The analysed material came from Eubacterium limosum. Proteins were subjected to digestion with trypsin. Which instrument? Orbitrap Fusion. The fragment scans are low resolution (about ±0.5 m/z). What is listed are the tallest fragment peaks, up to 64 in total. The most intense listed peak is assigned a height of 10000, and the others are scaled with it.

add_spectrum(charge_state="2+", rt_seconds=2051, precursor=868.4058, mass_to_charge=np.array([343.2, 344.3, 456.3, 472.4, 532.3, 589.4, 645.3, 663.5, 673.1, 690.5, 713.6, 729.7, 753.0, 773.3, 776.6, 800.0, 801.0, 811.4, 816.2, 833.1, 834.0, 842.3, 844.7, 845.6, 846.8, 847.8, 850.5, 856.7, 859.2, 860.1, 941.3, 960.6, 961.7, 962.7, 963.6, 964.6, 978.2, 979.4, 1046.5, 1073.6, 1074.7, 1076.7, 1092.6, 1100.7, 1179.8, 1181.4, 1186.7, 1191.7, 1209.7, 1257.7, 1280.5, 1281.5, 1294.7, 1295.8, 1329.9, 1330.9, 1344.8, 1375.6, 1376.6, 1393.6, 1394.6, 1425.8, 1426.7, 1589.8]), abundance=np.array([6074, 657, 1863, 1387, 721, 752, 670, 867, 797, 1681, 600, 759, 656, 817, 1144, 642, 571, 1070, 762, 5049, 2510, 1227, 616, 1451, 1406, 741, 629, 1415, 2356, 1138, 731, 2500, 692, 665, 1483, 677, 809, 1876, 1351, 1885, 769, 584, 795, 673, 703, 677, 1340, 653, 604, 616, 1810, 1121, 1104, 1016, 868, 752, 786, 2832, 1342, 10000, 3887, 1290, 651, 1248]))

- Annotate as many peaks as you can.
  343.2 -> y3 | 456.3 -> y4 | 690.5 -> y6 | 713.6 -> y12++ | 773.3 -> b6 | 842.3 -> b7-H2O | 963.6 -> y8 | 964.6 -> y8 isotope | 1046.5 -> b8 | 1092.6 -> y9 | 1179.8 -> y10 | 1181.4 -> a9 | 1209.7 -> b9 | 1280.5 -> b10 | 1281.5 -> b10 isotope | 1294.7 -> y11 | 1295.8 -> y11 isotope | 1375.6 -> b11-H2O | 1376.6 -> b11-H2O isotope | 1393.6 -> b11 | 1394.6 -> b11 isotope | 1425.8 -> y12 | 1426.7 -> y12 isotope | 1589.8 -> b13

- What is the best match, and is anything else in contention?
    FYMDSESWYAIPVK [99%]